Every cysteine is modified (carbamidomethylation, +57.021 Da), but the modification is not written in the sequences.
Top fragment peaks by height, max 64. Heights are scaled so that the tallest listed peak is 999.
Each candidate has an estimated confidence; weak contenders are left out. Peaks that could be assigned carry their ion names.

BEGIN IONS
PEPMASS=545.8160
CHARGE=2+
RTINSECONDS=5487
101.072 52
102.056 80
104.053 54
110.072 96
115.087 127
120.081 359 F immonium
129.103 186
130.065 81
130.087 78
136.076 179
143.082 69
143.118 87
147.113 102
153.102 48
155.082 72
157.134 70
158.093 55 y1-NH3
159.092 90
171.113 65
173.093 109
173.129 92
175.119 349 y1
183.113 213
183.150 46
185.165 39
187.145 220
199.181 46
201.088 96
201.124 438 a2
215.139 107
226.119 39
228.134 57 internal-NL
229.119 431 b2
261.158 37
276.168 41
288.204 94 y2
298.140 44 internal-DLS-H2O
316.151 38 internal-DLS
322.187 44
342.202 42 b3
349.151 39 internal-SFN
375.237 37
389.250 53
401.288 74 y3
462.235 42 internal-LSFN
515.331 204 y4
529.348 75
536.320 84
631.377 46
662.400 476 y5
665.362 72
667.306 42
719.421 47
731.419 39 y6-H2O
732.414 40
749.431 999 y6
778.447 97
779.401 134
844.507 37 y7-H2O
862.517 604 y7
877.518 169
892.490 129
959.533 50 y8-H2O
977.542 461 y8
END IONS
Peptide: LDLSFNLLR
Confidence in the match: leaning
Alternative assignments: LDISFNLLR (doubtful)
Neutral mass: 1089.617 Da

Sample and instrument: The biological material was derived from Homo sapiens. Experimental condition: material: bladder tissue; method: LC-MS/MS, Q Exactive HF. Fragmentation by HCD.